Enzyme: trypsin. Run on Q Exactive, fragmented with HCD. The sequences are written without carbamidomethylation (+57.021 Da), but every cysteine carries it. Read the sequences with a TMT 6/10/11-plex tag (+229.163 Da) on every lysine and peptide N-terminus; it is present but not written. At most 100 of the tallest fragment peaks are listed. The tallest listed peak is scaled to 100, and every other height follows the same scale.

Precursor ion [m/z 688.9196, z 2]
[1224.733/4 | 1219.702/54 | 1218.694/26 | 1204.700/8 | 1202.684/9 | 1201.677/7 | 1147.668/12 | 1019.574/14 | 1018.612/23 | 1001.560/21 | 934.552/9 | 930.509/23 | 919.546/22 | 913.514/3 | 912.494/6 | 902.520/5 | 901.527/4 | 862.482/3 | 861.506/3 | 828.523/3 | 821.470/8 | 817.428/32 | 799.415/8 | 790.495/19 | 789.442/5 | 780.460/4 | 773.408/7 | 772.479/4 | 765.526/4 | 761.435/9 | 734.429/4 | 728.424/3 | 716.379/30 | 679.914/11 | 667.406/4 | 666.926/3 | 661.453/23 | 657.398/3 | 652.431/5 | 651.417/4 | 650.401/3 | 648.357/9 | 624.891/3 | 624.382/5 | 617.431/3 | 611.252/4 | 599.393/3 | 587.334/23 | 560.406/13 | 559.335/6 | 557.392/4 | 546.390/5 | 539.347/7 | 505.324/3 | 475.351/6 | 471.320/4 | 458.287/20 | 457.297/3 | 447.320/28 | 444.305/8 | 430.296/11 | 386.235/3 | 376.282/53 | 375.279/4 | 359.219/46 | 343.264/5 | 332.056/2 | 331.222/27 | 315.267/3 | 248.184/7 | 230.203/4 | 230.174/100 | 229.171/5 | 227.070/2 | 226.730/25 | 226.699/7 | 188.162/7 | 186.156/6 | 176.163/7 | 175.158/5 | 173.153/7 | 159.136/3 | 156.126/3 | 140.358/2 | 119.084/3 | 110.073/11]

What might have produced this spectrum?
1) EVEETLAK [0.99]

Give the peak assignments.
* 230.174 = tag ion
* 359.219 = b1
* 376.282 = y1
* 430.296 = a2
* 447.320 = y2
* 458.287 = b2
* 559.335 = a3
* 560.406 = y3
* 587.334 = b3
* 661.453 = y4
* 679.914 = precursor-H2O(2+)
* 716.379 = b4
* 789.442 = a5
* 790.495 = y5
* 799.415 = b5-H2O
* 817.428 = b5
* 901.527 = y6-H2O
* 902.520 = y6-NH3
* 912.494 = b6-H2O
* 919.546 = y6
* 930.509 = b6
* 1001.560 = b7
* 1018.612 = y7

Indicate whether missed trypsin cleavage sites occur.
No missed cleavages.

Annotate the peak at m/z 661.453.
mz=661.453; ion=y4; description=the last 4 residues (TLAK), charge 1+

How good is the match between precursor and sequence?
The computed m/z is 688.9055; the error is therefore +20.5 ppm.